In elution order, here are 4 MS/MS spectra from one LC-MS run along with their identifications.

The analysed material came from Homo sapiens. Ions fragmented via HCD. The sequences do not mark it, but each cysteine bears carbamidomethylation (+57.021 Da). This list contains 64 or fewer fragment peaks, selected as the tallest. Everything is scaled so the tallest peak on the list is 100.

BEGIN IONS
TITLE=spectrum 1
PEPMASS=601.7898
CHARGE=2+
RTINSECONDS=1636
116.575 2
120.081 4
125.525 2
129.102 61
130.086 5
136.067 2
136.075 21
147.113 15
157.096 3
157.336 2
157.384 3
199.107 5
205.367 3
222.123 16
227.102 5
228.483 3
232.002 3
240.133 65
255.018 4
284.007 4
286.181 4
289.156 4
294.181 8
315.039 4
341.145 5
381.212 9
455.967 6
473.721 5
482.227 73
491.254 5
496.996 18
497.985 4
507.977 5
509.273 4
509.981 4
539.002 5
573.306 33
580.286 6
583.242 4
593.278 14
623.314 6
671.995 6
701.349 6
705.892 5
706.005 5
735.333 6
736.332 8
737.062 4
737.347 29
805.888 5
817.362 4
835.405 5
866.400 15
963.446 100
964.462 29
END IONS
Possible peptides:
#1 [Gln->pyro-Glu]-QKPENNQSFK: almost certain
PTMs: cyclisation to pyroglutamate on the N-terminus
Precursor error: -6.4 ppm
Bonds covered: 8 of 9
Neutral mass: 1201.565 Da
Residues whose order the peaks leave open: Q1-K2
Fragment matches:
y1 147.11
y2 294.18
y3 381.21
y4 509.27
y5 623.31
y6 737.35
y7 866.40
y8 963.45
y8++ 482.23
b2 240.13
y1-H2O 129.10
y1-NH3 130.09
y4-H2O 491.25
y8-NH3++ 473.72
b2-H2O 222.12
precursor-NH3++ 593.28
internal PE-CO 199.11
internal PE 227.10
internal PEN 341.15
internal PENNQ 583.24
imm(F) 120.08

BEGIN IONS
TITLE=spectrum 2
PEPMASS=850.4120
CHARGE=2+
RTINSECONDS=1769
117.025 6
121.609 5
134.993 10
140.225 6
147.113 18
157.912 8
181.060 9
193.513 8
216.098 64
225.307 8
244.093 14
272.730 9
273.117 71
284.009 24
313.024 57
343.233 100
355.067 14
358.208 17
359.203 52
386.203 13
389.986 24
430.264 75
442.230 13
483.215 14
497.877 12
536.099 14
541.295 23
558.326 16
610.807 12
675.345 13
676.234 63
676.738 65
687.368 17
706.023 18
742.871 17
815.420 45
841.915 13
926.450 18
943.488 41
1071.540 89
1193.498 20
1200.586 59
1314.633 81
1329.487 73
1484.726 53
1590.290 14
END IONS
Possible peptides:
#1 SQGLNEQQQQ[Deamidated]QSPVK: highly likely
PTMs: deamidation on Q10
Precursor error: -4.6 ppm
Bonds covered: 12 of 14
Neutral mass: 1698.809 Da
Residues whose order the peaks leave open: S1-Q2, P13-V14
Fragment matches:
y1 147.11
y3 343.23
y4 430.26
y5 558.33
y6 687.37
y7 815.42
y8 943.49
y9 1071.54
y10 1200.59
y11 1314.63
y13 1484.73
y13++ 742.87
b2 216.10
b3 273.12
b4 386.20
y5-NH3 541.30
y8-NH3 926.45
b5-NH3 483.22
a4 358.21
internal NE 244.09

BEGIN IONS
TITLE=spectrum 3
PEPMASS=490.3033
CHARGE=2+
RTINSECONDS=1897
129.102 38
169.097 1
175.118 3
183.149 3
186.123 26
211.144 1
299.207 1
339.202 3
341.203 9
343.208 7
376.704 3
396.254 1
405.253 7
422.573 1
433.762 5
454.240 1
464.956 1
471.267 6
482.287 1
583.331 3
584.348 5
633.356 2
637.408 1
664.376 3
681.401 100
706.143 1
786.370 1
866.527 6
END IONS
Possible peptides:
#1 IGKPLQPAR: almost certain
PTMs: none
Precursor error: -5.5 ppm
Bonds covered: 7 of 8
Neutral mass: 978.592 Da
Residues whose order the peaks leave open: P7-A8
Fragment matches:
y1 175.12
y3 343.21
y4 471.27
y5 584.35
y6 681.40
y6++ 341.20
y7++ 405.25
y8 866.53
y8++ 433.76
b3 299.21
b4 396.25
b6 637.41
y4-NH3 454.24
y6-NH3 664.38
internal PA 169.10
internal PL-CO 183.15
internal GK 186.12
internal PL 211.14
internal PLQ 339.20

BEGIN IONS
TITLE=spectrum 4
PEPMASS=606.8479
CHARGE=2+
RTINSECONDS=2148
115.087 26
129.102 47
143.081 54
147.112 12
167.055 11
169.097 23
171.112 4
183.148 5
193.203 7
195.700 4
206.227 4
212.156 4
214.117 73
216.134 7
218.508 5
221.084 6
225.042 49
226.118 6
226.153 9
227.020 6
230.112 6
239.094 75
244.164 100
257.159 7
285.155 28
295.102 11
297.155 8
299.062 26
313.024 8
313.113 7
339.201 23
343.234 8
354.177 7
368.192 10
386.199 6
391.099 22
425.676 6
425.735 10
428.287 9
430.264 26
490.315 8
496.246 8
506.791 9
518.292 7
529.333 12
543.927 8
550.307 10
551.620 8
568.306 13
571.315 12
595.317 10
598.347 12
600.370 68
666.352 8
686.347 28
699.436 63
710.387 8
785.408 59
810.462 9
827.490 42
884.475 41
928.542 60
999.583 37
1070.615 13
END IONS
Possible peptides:
#1 AAAATQVAVSVPK: almost certain
PTMs: none
Precursor error: -5.1 ppm
Bonds covered: 11 of 12
Neutral mass: 1211.681 Da
Residues whose order the peaks leave open: none
Fragment matches:
y1 147.11
y2 244.16
y3 343.23
y4 430.26
y5 529.33
y6 600.37
y7 699.44
y8 827.49
y9 928.54
y10 999.58
y11 1070.62
b2 143.08
b3 214.12
b4 285.16
b5 386.20
y1-H2O 129.10
y2-H2O 226.15
y8-NH3 810.46
b5-H2O 368.19
b6-H2O 496.25
b7-H2O 595.32
b8-H2O 666.35
a2 115.09
a4 257.16
internal VA 171.11
internal TQ 230.11